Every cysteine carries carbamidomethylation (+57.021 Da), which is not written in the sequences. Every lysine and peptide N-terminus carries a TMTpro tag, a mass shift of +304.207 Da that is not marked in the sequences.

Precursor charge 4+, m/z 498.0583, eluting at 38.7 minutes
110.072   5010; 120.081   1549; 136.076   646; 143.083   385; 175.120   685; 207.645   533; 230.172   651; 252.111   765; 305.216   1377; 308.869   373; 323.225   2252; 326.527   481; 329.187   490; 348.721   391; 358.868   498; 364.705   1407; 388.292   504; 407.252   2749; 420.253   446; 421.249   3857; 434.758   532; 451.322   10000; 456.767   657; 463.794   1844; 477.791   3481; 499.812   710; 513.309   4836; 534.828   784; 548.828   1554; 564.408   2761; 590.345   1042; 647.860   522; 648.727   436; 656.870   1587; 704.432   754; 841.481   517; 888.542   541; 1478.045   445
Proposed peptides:
  HNTALLAATDLLK, near certain, 99%
Mods: only the fixed ones
Chemical formula: C77[13C]14H155N19[15N]4O25
Theoretical neutral mass: 1988.1916 Da
Error: +6.3 ppm
Bond coverage: 9 of 12
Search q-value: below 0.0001
Taxon: Mus musculus
Precursor neutral mass: 1988.204 Da
Ion assignments:
mz,ion
110.072,immonium H
143.083,int(AA)
305.216,intact tag
329.187,b3++
364.705,b4++
421.249,b5++
451.322,y1
477.791,b6++
513.309,b7++
548.828,b8++
564.408,y2
590.345,b9-H2O++
647.860,b10-H2O++
656.870,b10++
841.481,b5

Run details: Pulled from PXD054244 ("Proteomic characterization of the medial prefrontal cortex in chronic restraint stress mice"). Species: Mus musculus. Sample details: material: medial prefrontal cortex. enzyme=trypsin. The mass spectrometer was Orbitrap Fusion Lumos.